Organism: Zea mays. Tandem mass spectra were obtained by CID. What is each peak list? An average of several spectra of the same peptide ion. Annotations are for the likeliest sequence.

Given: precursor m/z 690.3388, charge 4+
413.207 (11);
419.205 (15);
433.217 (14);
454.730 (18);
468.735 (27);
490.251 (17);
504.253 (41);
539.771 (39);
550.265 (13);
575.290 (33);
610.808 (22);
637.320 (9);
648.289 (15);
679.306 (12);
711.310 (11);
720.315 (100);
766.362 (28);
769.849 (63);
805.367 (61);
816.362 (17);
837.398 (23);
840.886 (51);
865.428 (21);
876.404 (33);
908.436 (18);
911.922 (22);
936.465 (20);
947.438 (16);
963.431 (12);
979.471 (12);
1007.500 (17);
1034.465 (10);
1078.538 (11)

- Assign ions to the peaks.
  m/z 413.207: y3
m/z 550.265: y4
m/z 679.306: y5
m/z 816.362: y6
m/z 963.431: y7
m/z 1034.465: y8
m/z 648.289: y11^2
m/z 720.315: y13^2
m/z 769.849: y14^2
m/z 805.367: y15^2
m/z 840.886: y16^2
m/z 876.404: y17^2
m/z 911.922: y18^2
m/z 947.438: y19^2
m/z 637.320: b5
m/z 766.362: b6
m/z 865.428: b7
m/z 433.217: b7^2
m/z 936.465: b8
m/z 468.735: b8^2
m/z 1007.500: b9
m/z 504.253: b9^2
m/z 1078.538: b10
m/z 539.771: b10^2
m/z 575.290: b11^2
m/z 610.808: b12^2
m/z 711.310: y13-H2O^2

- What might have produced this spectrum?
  {"HKIEEEVAAAAAVGSGGFAFHEHHEK": "99%"}

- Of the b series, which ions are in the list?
  b5, b6, b7, b8, b9, b10, b11 and b12.

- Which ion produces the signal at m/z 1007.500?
  The ion at m/z 1007.500 is b9, corresponding to the first 9 residues (HKIEEEVAA), charge 1+.